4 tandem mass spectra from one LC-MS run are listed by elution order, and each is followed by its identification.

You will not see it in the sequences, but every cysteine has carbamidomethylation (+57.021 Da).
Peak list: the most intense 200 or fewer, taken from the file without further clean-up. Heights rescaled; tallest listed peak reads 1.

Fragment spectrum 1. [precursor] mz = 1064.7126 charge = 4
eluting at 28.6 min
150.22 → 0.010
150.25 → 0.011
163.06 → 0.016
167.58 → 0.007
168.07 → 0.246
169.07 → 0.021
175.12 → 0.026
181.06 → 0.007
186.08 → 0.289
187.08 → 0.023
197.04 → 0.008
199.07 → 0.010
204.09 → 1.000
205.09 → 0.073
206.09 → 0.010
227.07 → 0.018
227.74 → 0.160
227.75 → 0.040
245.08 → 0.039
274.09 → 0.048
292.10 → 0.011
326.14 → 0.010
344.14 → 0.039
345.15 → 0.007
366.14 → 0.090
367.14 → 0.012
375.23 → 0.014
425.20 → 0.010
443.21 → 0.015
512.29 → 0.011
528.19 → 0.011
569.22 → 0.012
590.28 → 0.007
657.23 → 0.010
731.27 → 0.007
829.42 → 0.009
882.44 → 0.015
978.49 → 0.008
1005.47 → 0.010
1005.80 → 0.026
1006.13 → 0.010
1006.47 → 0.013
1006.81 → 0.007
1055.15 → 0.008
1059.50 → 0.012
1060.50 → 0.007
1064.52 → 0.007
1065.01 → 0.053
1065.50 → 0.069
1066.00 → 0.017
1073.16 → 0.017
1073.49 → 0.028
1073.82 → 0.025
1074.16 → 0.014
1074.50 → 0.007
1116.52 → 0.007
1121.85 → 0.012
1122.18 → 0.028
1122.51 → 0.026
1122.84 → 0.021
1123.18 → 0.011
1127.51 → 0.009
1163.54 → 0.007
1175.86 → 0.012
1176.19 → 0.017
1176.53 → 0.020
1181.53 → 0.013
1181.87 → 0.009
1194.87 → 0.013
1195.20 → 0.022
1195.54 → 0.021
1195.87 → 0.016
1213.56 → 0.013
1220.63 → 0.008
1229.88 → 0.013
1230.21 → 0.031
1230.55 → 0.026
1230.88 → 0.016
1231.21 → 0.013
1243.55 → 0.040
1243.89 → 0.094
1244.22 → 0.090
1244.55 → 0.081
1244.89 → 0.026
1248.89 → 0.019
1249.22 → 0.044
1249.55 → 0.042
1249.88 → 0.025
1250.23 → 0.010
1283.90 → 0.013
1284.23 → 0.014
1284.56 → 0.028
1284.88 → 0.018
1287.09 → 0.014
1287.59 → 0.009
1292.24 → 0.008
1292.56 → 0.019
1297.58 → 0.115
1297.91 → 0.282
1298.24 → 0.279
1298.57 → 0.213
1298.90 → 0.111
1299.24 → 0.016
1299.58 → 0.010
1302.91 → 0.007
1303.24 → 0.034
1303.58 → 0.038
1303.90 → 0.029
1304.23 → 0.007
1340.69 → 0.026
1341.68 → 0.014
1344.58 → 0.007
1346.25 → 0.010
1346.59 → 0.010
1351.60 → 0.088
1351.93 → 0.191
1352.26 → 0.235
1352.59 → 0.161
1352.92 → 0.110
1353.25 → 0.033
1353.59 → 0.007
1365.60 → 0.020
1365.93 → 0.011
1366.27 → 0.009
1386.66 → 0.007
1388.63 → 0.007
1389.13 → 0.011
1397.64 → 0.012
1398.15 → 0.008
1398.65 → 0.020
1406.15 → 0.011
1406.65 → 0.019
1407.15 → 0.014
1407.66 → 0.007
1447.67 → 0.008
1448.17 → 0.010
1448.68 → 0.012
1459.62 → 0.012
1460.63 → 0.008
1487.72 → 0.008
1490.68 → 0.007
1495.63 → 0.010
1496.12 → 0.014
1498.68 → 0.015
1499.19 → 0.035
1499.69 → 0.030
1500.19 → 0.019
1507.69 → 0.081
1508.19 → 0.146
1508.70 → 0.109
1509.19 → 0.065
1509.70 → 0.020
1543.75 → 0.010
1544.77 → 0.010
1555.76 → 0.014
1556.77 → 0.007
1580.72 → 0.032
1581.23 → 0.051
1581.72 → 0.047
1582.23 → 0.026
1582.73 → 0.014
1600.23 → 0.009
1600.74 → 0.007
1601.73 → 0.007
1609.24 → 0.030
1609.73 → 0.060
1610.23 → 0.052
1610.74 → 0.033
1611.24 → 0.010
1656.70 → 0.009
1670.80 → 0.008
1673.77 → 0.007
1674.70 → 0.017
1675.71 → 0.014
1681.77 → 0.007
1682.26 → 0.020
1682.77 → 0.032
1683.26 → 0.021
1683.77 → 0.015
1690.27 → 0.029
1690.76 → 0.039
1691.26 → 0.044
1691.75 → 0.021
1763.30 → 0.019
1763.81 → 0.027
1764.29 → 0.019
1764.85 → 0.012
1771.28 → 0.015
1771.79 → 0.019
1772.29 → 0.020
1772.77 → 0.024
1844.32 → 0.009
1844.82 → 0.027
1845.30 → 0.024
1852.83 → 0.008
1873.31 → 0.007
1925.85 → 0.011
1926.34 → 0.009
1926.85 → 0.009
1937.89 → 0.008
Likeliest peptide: EDVVFTCQVEHDSQPAITENHTVR, glycosylated (about 1445 Da of glycan, composition uncertain) (0.90)
Precursor neutral mass: 4254.821 Da
Interpreted peaks: 175.12 (y1); 375.23 (y3); 512.29 (y4); 245.08 (b2); 344.14 (b3); 443.21 (b4); 1459.62 (b12); 1674.70 (b14); 227.07 (b2-H2O); 168.07 (HexNAc-2H2O); 186.08 (HexNAc-H2O); 204.09 (HexNAc); 366.14 (HexHexNAc); 528.19 (Hex2HexNAc); 1005.47 (Y1 3+); 1073.16 (Y2 3+); 1121.85 (Y2+Fuc 3+); 1406.15 (Y0 2+); 1507.69 (Y1 2+); 1580.72 (Y1+Fuc 2+); 1609.24 (Y2 2+); 1682.26 (Y2+Fuc 2+); 1690.27 (Y3 2+); 1771.28 (Y4 2+); 169.07 (HexNAc-2H2O 13C); 187.08 (HexNAc-H2O 13C); 205.09 (HexNAc 13C); 206.09 (HexNAc 13C2); 345.15 (b3 13C); 367.14 (HexHexNAc 13C); 1005.80 (Y1 3+ 13C); 1006.13 (Y1 3+ 13C2); 1006.47 (Y1 3+ 13C3); 1073.49 (Y2 3+ 13C); 1073.82 (Y2 3+ 13C2); 1074.16 (Y2 3+ 13C3); 1122.18 (Y2+Fuc 3+ 13C); 1122.51 (Y2+Fuc 3+ 13C2); 1122.84 (Y2+Fuc 3+ 13C3); 1406.65 (Y0 2+ 13C); 1407.15 (Y0 2+ 13C2); 1407.66 (Y0 2+ 13C3); 1460.63 (b12 13C); 1508.19 (Y1 2+ 13C); 1508.70 (Y1 2+ 13C2); 1509.19 (Y1 2+ 13C3); 1581.23 (Y1+Fuc 2+ 13C); 1581.72 (Y1+Fuc 2+ 13C2); 1582.23 (Y1+Fuc 2+ 13C3); 1609.73 (Y2 2+ 13C); 1610.23 (Y2 2+ 13C2); 1610.74 (Y2 2+ 13C3); 1675.71 (b14 13C); 1682.77 (Y2+Fuc 2+ 13C); 1683.26 (Y2+Fuc 2+ 13C2); 1683.77 (Y2+Fuc 2+ 13C3); 1690.76 (Y3 2+ 13C); 1691.26 (Y3 2+ 13C2); 1691.75 (Y3 2+ 13C3); 1771.79 (Y4 2+ 13C); 1772.29 (Y4 2+ 13C2)

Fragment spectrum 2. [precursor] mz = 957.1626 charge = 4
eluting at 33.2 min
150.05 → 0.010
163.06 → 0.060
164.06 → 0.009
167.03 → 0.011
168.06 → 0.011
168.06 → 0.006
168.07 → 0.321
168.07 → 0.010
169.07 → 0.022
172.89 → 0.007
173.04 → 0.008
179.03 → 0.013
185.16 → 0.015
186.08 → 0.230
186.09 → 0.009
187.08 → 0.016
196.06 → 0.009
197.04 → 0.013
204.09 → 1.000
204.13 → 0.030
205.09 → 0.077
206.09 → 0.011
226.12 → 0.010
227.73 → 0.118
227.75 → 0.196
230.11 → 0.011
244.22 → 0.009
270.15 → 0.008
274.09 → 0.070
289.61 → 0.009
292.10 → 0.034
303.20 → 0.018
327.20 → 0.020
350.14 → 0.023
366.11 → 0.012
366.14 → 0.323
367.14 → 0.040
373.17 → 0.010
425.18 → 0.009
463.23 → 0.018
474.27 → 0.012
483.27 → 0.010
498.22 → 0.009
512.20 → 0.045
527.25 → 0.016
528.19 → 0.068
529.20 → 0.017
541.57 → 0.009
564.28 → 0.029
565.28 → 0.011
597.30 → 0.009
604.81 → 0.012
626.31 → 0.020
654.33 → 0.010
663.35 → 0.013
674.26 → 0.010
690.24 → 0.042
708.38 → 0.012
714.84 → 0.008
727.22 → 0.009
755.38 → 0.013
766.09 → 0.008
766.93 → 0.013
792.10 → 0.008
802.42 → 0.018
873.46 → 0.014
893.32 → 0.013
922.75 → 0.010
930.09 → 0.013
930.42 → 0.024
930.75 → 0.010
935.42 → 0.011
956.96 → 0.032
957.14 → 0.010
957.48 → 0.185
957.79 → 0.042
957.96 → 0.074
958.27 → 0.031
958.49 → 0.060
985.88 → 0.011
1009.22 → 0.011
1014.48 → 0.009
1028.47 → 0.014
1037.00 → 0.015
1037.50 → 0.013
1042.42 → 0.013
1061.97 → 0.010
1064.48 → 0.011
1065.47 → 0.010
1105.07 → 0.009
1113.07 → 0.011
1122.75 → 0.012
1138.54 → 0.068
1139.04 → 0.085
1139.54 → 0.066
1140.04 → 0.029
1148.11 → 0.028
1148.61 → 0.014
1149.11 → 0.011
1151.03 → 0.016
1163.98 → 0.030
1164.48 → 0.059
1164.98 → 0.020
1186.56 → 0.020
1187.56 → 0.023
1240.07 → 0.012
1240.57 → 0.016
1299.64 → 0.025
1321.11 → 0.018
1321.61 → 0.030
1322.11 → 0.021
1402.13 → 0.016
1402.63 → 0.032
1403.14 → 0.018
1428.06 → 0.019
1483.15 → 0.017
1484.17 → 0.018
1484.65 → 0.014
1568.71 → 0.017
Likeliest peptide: VINFYAGANQSMNVTCVGK, glycosylated (about 1753 Da of glycan, composition uncertain) (0.90)
Precursor neutral mass: 3824.621 Da
Interpreted peaks: 204.13 (y2); 303.20 (y3); 463.23 (y4); 564.28 (y5); 663.35 (y6); 327.20 (b3); 474.27 (b4); 708.38 (b6); 185.16 (a2); 168.07 (HexNAc-2H2O); 186.08 (HexNAc-H2O); 204.09 (HexNAc); 366.14 (HexHexNAc); 512.20 (HexHexNAcFuc); 528.19 (Hex2HexNAc); 1037.00 (Y0 2+); 1138.54 (Y1 2+); 1240.07 (Y2 2+); 1321.11 (Y3 2+); 1402.13 (Y4 2+); 1483.15 (Y5 2+); 186.09 (int AN); 425.18 (int NFY); 169.07 (HexNAc-2H2O 13C); 187.08 (HexNAc-H2O 13C); 205.09 (HexNAc 13C); 206.09 (HexNAc 13C2); 367.14 (HexHexNAc 13C); 529.20 (Hex2HexNAc 13C); 565.28 (y5 13C); 1037.50 (Y0 2+ 13C); 1139.04 (Y1 2+ 13C); 1139.54 (Y1 2+ 13C2); 1140.04 (Y1 2+ 13C3); 1240.57 (Y2 2+ 13C); 1321.61 (Y3 2+ 13C); 1322.11 (Y3 2+ 13C2); 1402.63 (Y4 2+ 13C); 1403.14 (Y4 2+ 13C2)

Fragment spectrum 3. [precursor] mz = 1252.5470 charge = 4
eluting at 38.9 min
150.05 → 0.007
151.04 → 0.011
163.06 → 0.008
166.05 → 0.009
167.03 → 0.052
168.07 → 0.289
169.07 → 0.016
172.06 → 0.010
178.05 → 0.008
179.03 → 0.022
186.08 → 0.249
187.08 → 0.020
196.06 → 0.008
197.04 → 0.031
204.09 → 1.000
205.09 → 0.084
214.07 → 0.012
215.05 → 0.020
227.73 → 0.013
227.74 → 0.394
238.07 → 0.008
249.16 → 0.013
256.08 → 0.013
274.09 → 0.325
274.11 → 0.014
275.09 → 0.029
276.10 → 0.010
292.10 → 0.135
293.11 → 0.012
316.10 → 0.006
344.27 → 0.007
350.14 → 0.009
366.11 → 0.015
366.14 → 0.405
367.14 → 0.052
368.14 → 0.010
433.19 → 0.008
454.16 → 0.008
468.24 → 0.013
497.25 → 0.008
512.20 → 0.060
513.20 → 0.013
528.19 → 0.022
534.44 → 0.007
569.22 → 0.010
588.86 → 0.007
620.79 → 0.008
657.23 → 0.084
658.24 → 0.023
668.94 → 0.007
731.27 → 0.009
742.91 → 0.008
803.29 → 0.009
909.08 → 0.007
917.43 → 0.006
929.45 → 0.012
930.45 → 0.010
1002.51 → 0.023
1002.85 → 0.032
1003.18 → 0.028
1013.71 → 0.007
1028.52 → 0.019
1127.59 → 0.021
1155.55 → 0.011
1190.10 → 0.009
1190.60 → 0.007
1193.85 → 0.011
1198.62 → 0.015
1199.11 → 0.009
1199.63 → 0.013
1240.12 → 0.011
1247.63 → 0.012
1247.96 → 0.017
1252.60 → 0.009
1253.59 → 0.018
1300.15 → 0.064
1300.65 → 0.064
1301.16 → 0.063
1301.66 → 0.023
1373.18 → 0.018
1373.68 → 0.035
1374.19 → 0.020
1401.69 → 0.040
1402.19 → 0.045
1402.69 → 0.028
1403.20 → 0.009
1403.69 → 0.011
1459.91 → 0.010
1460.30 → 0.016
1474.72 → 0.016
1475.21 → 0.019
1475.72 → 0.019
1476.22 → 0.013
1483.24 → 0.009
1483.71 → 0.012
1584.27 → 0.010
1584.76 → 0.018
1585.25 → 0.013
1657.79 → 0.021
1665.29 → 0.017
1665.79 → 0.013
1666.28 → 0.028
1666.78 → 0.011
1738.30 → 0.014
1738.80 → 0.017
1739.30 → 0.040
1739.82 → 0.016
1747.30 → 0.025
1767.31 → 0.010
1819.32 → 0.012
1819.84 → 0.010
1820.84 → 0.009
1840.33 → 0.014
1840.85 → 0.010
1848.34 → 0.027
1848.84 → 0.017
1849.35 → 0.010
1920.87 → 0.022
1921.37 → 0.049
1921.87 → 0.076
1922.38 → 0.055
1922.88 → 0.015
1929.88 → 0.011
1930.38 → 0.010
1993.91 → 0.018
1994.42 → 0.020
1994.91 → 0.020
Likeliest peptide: YIITWDHVVALSNESTVTGYK carrying about 2611 Da of N-glycan of unsettled composition (0.90)
Precursor neutral mass: 5006.159 Da
Interpreted peaks: 468.24 (y4); 929.45 (b7); 1028.52 (b8); 1127.59 (b9); 1198.62 (b10); 249.16 (a2); 168.07 (HexNAc-2H2O); 186.08 (HexNAc-H2O); 204.09 (HexNAc); 274.09 (NeuAc-H2O); 292.10 (NeuAc); 366.14 (HexHexNAc); 528.19 (Hex2HexNAc); 657.23 (HexHexNAcNeuAc); 1300.15 (Y1 2+); 1401.69 (Y2 2+); 169.07 (HexNAc-2H2O 13C); 187.08 (HexNAc-H2O 13C); 205.09 (HexNAc 13C); 275.09 (NeuAc-H2O 13C); 276.10 (NeuAc-H2O 13C2); 293.11 (NeuAc 13C); 367.14 (HexHexNAc 13C); 658.24 (HexHexNAcNeuAc 13C); 930.45 (b7 13C); 1199.63 (b10 13C); 1300.65 (Y1 2+ 13C); 1301.16 (Y1 2+ 13C2); 1301.66 (Y1 2+ 13C3); 1402.19 (Y2 2+ 13C); 1402.69 (Y2 2+ 13C2); 1403.20 (Y2 2+ 13C3)

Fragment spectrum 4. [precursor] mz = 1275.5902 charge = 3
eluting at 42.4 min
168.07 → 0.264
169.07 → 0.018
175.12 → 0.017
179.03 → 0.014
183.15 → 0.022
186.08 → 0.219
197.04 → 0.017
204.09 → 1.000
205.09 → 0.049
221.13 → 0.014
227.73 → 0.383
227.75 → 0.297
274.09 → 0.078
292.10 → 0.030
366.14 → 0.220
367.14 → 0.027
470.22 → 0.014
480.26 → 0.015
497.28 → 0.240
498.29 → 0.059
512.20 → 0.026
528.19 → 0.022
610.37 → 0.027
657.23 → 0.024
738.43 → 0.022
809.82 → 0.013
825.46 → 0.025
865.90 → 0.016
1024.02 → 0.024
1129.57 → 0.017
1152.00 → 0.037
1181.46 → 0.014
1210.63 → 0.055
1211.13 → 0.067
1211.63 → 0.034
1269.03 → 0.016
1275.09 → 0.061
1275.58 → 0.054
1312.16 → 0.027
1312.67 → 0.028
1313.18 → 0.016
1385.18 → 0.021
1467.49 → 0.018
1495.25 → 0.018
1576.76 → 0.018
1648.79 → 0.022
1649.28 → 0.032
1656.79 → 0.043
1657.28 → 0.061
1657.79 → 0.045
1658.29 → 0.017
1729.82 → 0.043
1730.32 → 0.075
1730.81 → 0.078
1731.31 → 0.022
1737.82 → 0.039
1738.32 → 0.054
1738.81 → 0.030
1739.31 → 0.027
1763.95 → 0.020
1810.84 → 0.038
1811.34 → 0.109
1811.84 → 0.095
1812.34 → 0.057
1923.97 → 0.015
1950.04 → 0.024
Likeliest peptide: IGPGEPLELLCNVSGALPPAGR plus an N-glycan near 1607 Da; its composition is open, taking the precursor as the M+1 isotope peak (0.90)
Precursor neutral mass: 3823.749 Da
Interpreted peaks: 175.12 (y1); 497.28 (y5); 610.37 (y6); 738.43 (y8); 825.46 (y9); 1763.95 (y17); 480.26 (y5-NH3); 168.07 (HexNAc-2H2O); 186.08 (HexNAc-H2O); 204.09 (HexNAc); 366.14 (HexHexNAc); 512.20 (HexHexNAcFuc); 528.19 (Hex2HexNAc); 1210.63 (Y1 2+); 1312.16 (Y2 2+); 1385.18 (Y2+Fuc 2+); 169.07 (HexNAc-2H2O 13C); 205.09 (HexNAc 13C); 367.14 (HexHexNAc 13C); 498.29 (y5 13C); 1211.13 (Y1 2+ 13C); 1211.63 (Y1 2+ 13C2); 1312.67 (Y2 2+ 13C)

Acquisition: The proteins had been digested by trypsin. Fragmentation used: HCD.